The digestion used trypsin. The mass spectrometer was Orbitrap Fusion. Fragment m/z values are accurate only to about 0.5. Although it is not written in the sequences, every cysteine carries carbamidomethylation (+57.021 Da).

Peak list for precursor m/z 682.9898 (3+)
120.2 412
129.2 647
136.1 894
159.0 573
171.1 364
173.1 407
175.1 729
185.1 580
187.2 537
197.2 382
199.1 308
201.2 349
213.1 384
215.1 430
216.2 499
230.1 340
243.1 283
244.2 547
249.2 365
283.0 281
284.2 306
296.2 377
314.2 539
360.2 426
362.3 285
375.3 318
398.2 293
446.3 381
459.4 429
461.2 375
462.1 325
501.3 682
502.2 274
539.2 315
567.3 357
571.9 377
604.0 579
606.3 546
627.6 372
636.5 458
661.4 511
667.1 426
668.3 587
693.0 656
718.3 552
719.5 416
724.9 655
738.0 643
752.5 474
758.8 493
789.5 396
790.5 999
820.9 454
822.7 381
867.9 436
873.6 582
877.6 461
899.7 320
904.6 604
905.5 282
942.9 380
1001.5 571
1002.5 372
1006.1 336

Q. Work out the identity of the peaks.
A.
W immonium 159.0
y1 175.1
a2 216.2
b2 244.2
b3-H2O 283.0
y4 360.2
y5 459.4
y11^2 501.3
y7 661.4
y8 718.3
y9 789.5
y11 1001.5
y11 isotope 1002.5

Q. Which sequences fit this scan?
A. GWGATMVLTEPDAGSDVGAGR
Estimated confidence: firm, 99%

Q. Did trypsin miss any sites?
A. Missed cleavages: none.

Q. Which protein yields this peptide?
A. Broad-specificity linear acyl-CoA dehydrogenase FadE5 (fadE5, Q3L887), residues 157 to 177.

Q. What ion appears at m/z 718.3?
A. Peak at m/z 718.3, assigned y8: the last 8 residues (GSDVGAGR), charge 1+.

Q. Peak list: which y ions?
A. y1, y4, y5, y7, y8, y9 and y11.